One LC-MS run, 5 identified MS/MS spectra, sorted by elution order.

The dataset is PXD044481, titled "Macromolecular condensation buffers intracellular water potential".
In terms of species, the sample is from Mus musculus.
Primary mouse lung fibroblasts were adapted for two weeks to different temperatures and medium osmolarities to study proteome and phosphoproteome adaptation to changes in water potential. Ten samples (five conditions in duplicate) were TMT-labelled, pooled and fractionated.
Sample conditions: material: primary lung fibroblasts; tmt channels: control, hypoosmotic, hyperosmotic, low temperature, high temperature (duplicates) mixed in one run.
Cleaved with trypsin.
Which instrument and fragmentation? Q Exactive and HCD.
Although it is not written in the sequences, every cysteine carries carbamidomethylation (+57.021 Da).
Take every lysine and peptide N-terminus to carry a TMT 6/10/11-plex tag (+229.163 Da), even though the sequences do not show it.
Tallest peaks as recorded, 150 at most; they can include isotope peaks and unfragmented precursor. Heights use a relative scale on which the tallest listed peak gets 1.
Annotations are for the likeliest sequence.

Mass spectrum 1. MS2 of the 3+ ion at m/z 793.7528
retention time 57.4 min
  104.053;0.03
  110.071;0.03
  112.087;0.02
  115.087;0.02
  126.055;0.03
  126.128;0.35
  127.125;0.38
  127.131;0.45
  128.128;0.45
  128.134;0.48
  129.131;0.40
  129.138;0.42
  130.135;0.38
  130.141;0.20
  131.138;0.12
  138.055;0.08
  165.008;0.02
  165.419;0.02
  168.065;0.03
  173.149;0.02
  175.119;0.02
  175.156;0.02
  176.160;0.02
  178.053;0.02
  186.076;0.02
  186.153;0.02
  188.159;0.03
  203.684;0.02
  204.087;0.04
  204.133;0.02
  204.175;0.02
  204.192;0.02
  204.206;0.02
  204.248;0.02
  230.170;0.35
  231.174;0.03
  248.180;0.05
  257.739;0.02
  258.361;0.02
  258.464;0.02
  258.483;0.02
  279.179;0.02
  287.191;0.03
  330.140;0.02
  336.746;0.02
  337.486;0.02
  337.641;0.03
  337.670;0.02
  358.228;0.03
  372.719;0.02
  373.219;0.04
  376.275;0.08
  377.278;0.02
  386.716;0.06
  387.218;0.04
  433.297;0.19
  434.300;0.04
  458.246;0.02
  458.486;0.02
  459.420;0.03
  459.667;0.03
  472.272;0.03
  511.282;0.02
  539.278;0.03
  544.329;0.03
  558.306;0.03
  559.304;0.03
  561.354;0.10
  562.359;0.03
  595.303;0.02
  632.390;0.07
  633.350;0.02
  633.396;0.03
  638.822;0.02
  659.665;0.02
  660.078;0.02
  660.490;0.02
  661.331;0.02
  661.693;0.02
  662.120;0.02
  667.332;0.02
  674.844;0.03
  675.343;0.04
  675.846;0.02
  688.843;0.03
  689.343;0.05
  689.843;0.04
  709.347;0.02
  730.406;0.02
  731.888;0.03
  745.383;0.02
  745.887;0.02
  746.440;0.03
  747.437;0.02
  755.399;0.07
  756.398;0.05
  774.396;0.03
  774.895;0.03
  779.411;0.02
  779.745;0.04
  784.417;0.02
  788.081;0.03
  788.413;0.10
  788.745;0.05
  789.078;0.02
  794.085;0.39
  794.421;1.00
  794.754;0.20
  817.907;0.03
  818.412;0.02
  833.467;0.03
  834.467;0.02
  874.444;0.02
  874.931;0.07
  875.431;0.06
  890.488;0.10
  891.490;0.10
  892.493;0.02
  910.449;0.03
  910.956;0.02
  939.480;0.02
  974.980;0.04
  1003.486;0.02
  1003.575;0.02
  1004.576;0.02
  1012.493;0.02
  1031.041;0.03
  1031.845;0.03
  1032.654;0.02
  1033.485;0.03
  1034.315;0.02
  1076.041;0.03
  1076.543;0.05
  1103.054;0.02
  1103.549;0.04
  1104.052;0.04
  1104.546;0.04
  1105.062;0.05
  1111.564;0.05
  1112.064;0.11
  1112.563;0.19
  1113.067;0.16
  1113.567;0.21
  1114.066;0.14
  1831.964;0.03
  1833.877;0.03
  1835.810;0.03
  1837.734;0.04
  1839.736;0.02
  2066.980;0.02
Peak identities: {"104.053": "imm(M)", "112.087": "imm(R-NH3)", "126.128": "reporter", "127.125": "reporter", "127.131": "reporter", "128.128": "reporter", "128.134": "reporter", "129.131": "reporter", "129.138": "reporter", "130.135": "reporter", "130.141": "reporter", "131.138": "reporter", "230.170": "tag ion", "231.174": "tag ion isotope", "287.191": "b1", "330.140": "int. GQSG", "376.275": "y1", "377.278": "y1 isotope", "386.716": "b6++", "387.218": "b6++ isotope", "433.297": "y2", "434.300": "y2 isotope", "472.272": "b3", "544.329": "y3-NH3", "561.354": "y3", "562.359": "y3 isotope", "632.390": "y4", "633.396": "y4 isotope", "688.843": "b12++", "689.343": "b12++ isotope", "689.843": "b12++ 2nd isotope", "745.383": "b13++", "745.887": "b13++ isotope", "746.440": "y5", "747.437": "y5 isotope", "755.399": "b6-NH3", "756.398": "b6-NH3 isotope", "788.081": "precursor-NH3+++", "833.467": "y6", "834.467": "y6 isotope", "890.488": "y7", "891.490": "y7 isotope", "892.493": "y7 2nd isotope", "939.480": "b8-NH3", "1003.575": "y8", "1004.576": "y8 isotope"}
Best match: GGQSGRPSMTSTIGSNAQGK
Match probability: 99%
Modifications: only the fixed ones; Calculated monoisotopic mass: 2378.2378 Da; Intensity explained: 52%; Measured neutral mass: 2378.237 Da

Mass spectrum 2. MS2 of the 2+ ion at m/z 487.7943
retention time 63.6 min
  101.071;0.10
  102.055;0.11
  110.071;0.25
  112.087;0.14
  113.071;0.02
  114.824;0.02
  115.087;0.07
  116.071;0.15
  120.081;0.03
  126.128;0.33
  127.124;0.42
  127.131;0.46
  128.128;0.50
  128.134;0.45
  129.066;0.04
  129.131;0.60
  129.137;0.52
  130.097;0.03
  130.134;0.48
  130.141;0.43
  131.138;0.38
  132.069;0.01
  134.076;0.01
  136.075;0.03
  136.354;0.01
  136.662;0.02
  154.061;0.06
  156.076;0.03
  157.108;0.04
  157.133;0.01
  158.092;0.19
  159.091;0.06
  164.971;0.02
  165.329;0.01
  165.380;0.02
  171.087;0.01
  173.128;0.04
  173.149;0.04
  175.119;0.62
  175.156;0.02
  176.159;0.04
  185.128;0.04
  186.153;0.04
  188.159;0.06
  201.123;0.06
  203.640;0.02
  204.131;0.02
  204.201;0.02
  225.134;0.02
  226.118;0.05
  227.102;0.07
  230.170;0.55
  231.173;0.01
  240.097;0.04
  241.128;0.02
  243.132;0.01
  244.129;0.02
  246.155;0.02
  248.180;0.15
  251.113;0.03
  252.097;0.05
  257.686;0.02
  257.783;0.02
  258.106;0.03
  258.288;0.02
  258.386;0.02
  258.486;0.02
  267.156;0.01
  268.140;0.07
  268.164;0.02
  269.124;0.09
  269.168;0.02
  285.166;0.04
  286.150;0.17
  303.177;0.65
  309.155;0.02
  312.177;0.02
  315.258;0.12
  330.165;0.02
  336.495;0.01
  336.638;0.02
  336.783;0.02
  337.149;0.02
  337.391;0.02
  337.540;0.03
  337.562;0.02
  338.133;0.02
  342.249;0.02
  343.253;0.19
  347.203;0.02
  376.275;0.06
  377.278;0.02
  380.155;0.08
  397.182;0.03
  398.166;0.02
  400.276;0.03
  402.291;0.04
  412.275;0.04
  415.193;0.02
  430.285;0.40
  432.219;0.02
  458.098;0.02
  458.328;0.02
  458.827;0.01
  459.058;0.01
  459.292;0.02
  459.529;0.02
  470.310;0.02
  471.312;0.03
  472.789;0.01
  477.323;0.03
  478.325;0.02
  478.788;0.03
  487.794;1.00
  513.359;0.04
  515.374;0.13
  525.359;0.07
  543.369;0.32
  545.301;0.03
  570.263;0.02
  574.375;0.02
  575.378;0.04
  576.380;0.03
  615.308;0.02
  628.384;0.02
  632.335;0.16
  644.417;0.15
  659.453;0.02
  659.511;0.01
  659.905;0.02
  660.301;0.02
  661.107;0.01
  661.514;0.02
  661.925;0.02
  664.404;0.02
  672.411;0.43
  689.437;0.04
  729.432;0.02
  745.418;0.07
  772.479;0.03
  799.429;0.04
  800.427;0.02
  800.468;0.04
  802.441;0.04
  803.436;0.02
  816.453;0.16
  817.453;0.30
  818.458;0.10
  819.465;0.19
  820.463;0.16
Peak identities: {"101.071": "int. GA-CO", "102.055": "imm(E)", "112.087": "imm(R-NH3)", "126.128": "reporter", "127.124": "reporter", "127.131": "reporter", "128.128": "reporter", "128.134": "reporter", "129.066": "int. GA", "129.131": "reporter", "129.137": "reporter", "130.134": "reporter", "130.141": "reporter", "131.138": "reporter", "157.108": "y1-H2O", "158.092": "y1-NH3", "173.128": "int. SL-CO", "175.119": "y1", "201.123": "int. SL", "230.170": "tag ion", "231.173": "tag ion isotope", "240.097": "int. EGA-H2O", "243.132": "int. LE", "246.155": "y2", "258.106": "int. EGA", "285.166": "y3-H2O", "286.150": "y3-NH3", "303.177": "y3", "315.258": "a1", "330.165": "int. SLE", "343.253": "b1", "402.291": "a2", "412.275": "b2-H2O", "415.193": "y4-NH3", "430.285": "b2", "432.219": "y4", "478.788": "precursor-H2O++", "487.794": "precursor++", "515.374": "a3", "525.359": "b3-H2O", "543.369": "b3", "545.301": "y5", "615.308": "y6-NH3", "632.335": "y6", "644.417": "a4", "672.411": "b4", "729.432": "b5", "772.479": "a6", "800.468": "b6"}
Best match: LSLEGAR
Match probability: 99%
Modifications: only the fixed ones; Calculated monoisotopic mass: 973.5759 Da; Intensity explained: 73%; Measured neutral mass: 973.574 Da

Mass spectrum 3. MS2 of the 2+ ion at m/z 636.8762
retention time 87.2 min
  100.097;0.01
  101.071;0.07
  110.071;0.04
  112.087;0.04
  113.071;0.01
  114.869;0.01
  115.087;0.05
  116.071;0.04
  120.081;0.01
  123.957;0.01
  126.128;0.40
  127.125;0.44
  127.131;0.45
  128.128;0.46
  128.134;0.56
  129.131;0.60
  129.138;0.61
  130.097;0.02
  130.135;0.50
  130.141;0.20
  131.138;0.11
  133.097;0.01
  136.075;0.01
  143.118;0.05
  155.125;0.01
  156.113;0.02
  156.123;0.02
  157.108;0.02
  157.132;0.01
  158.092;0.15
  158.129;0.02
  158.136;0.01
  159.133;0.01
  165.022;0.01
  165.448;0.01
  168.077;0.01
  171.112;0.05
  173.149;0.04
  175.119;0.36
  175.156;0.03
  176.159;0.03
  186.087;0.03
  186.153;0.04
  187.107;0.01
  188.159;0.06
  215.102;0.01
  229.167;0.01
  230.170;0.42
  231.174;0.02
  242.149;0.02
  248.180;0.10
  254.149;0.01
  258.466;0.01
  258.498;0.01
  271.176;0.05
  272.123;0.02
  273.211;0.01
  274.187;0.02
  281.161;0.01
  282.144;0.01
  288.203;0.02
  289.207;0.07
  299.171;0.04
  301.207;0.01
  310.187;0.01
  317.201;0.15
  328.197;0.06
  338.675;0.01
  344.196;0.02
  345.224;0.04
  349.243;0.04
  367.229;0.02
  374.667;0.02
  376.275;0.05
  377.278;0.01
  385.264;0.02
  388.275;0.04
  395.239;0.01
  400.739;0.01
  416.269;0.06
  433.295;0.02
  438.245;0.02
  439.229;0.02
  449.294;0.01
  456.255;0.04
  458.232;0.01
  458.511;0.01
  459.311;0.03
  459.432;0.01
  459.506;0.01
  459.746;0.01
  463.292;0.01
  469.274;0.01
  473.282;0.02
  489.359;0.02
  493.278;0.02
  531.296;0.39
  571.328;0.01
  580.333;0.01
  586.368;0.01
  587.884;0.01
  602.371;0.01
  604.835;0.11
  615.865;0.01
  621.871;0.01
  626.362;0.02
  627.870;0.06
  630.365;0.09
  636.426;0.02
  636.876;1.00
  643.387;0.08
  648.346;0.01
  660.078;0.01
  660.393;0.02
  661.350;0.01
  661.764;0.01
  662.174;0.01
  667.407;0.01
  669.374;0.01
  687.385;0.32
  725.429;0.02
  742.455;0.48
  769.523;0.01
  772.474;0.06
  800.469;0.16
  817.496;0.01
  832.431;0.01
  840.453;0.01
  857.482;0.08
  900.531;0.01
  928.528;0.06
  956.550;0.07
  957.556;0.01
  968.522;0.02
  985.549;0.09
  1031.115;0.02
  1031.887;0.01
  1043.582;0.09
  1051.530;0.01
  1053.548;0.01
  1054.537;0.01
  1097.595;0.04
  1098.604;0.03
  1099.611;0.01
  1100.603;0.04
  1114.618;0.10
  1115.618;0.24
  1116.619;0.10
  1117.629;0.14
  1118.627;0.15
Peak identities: {"101.071": "imm(Q)", "112.087": "imm(R-NH3)", "126.128": "reporter", "127.125": "reporter", "127.131": "reporter", "128.128": "reporter", "128.134": "reporter", "129.131": "reporter", "129.138": "reporter", "130.135": "reporter", "130.141": "reporter", "131.138": "reporter", "143.118": "int. GL-CO", "157.108": "y1-H2O", "158.092": "y1-NH3", "171.112": "int. GL", "175.119": "y1", "186.087": "int. QG", "187.107": "int. VD-CO", "215.102": "int. VD", "230.170": "tag ion", "231.174": "tag ion isotope", "242.149": "int. LQ", "271.176": "y2-NH3", "272.123": "int. DVG", "288.203": "y2", "289.207": "a1", "299.171": "int. GLQ", "317.201": "b1", "328.197": "y3-NH3", "345.224": "y3", "388.275": "a2", "416.269": "b2", "456.255": "y4-NH3", "473.282": "y4", "531.296": "b3", "586.368": "y5", "602.371": "a4", "626.362": "y6-NH3", "627.870": "precursor-H2O++", "630.365": "b4", "636.876": "precursor++", "643.387": "y6", "669.374": "b5-H2O", "687.385": "b5", "725.429": "y7-NH3", "742.455": "y7", "772.474": "a6", "800.469": "b6", "840.453": "y8-NH3", "857.482": "y8", "900.531": "a7", "928.528": "b7", "956.550": "y9", "957.556": "a8", "968.522": "b8-NH3", "985.549": "b8"}
Best match: SVDVGLQGLR
Match probability: 99%
Modifications: only the fixed ones; Calculated monoisotopic mass: 1271.7400 Da; Intensity explained: 79%; Measured neutral mass: 1271.738 Da

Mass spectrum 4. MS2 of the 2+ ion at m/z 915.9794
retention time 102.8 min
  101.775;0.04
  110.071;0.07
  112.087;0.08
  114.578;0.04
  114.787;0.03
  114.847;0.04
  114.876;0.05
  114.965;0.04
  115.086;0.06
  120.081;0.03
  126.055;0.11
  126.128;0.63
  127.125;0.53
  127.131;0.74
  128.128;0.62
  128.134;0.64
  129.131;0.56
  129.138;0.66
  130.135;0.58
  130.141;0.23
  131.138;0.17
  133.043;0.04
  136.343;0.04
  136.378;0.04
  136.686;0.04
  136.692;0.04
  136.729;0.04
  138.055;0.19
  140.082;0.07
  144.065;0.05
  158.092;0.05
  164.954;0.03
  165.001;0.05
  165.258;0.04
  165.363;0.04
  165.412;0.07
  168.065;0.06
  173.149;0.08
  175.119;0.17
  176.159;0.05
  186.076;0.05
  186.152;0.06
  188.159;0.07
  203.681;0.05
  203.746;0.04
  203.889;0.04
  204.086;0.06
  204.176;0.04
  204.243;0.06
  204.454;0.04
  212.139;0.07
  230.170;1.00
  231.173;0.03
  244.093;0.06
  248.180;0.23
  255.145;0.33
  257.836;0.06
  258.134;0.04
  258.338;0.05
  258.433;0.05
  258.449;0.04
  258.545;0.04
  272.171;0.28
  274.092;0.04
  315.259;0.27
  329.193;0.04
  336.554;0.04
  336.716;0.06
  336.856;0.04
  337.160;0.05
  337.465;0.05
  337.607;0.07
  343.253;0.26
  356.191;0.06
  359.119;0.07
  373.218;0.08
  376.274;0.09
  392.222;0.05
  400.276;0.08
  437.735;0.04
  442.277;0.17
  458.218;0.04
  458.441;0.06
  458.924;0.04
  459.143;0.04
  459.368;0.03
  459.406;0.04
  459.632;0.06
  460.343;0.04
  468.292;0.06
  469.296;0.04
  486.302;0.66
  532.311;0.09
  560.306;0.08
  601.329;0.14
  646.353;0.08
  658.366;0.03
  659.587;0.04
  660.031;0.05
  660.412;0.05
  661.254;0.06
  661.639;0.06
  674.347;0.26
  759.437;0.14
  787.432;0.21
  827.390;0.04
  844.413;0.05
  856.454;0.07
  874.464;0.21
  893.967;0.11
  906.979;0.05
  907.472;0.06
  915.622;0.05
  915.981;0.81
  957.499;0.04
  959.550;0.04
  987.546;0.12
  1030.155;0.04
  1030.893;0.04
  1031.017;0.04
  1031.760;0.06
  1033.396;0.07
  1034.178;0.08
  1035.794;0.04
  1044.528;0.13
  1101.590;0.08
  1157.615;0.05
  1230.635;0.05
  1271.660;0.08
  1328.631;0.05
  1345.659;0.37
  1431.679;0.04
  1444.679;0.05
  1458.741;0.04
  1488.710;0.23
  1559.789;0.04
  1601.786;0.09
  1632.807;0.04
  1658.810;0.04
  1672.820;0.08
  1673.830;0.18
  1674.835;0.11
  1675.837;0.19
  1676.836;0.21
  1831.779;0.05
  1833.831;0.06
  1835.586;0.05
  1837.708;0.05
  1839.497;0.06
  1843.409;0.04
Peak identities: {"112.087": "imm(R-NH3)", "126.128": "reporter", "127.125": "reporter", "127.131": "reporter", "128.128": "reporter", "128.134": "reporter", "129.131": "reporter", "129.138": "reporter", "130.135": "reporter", "130.141": "reporter", "131.138": "reporter", "133.043": "imm(C(cam))", "158.092": "y1-NH3", "175.119": "y1", "230.170": "tag ion", "231.173": "tag ion isotope", "244.093": "int. NE", "255.145": "y2-NH3", "272.171": "y2", "315.259": "a1", "343.253": "b1", "356.191": "y3-NH3", "359.119": "int. NED", "373.218": "y3", "400.276": "b2", "468.292": "y4-H2O", "469.296": "y4-H2O isotope", "486.302": "y4", "532.311": "a3", "560.306": "b3", "601.329": "y5", "646.353": "a4", "674.347": "b4", "759.437": "a5", "787.432": "b5", "827.390": "y7-NH3", "844.413": "y7", "856.454": "b6-H2O", "874.464": "b6", "906.979": "precursor-H2O++", "907.472": "precursor-H2O++ isotope", "915.981": "precursor++", "957.499": "y8", "959.550": "a7", "987.546": "b7", "1044.528": "y9", "1101.590": "b8", "1157.615": "y10", "1230.635": "b9", "1271.660": "y11", "1328.631": "b10-NH3", "1345.659": "b10", "1431.679": "y12", "1458.741": "b11", "1488.710": "y13", "1559.789": "b12"}
Best match: LGCNISINEDITPR
Match probability: 99%
Modifications: only the fixed ones; Calculated monoisotopic mass: 1829.9508 Da; Intensity explained: 69%; Measured neutral mass: 1829.944 Da

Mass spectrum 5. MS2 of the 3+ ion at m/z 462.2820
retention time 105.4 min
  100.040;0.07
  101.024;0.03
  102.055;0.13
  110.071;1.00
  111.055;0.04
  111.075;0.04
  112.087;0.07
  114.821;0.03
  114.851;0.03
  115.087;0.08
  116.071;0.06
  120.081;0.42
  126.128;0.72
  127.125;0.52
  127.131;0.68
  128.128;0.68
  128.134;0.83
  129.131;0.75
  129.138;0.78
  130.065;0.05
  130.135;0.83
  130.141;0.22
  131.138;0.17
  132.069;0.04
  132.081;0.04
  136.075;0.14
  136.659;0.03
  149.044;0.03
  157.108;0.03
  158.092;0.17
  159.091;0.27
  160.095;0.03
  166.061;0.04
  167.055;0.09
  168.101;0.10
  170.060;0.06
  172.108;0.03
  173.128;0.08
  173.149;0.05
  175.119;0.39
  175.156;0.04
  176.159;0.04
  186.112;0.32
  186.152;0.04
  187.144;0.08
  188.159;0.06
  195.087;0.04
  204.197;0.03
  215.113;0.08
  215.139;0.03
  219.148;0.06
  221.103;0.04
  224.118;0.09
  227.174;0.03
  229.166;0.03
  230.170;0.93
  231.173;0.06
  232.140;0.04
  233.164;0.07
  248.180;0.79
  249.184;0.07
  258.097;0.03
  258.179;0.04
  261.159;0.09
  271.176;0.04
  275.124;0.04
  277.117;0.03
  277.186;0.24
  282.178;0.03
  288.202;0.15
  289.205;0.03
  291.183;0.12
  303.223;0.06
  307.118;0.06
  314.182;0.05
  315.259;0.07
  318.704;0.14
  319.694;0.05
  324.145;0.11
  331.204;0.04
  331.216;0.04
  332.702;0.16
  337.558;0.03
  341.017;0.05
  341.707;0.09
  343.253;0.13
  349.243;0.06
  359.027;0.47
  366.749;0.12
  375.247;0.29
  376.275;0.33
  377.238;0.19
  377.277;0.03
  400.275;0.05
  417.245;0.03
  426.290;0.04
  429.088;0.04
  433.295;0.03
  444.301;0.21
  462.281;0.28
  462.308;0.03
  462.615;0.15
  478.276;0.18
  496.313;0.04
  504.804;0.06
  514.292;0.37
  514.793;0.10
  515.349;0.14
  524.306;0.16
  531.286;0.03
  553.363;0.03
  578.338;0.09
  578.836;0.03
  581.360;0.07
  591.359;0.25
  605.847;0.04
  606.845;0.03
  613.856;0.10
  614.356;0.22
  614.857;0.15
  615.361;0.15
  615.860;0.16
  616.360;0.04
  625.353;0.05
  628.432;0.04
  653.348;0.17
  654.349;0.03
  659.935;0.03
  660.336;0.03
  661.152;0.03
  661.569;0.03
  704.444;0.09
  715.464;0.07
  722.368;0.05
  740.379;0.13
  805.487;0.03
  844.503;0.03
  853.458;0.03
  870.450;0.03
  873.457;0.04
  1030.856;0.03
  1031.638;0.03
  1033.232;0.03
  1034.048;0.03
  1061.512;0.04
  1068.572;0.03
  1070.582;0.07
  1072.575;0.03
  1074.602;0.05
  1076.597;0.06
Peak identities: {"102.055": "imm(E)", "112.087": "imm(R-NH3)", "120.081": "imm(F)", "126.128": "reporter", "127.125": "reporter", "127.131": "reporter", "128.128": "reporter", "128.134": "reporter", "129.131": "reporter", "129.138": "reporter", "130.135": "reporter", "130.141": "reporter", "131.138": "reporter", "230.170": "tag ion", "231.173": "tag ion isotope", "258.179": "y2-NH3++", "349.243": "a1", "366.749": "y4++", "376.275": "y1", "377.238": "b1", "377.277": "y1 isotope", "462.281": "precursor+++", "462.615": "precursor+++ isotope", "496.313": "a2", "504.804": "y6++", "515.349": "y2-NH3", "524.306": "b2", "625.353": "a3", "628.432": "y3-NH3", "653.348": "b3", "654.349": "b3 isotope", "715.464": "y4-NH3", "722.368": "b4-H2O", "740.379": "b4", "844.503": "y5-NH3", "853.458": "b5"}
Best match: FFESLRK
Match probability: 90%
Modifications: only the fixed ones; Calculated monoisotopic mass: 1383.8280 Da; Intensity explained: 48%; Measured neutral mass: 1383.824 Da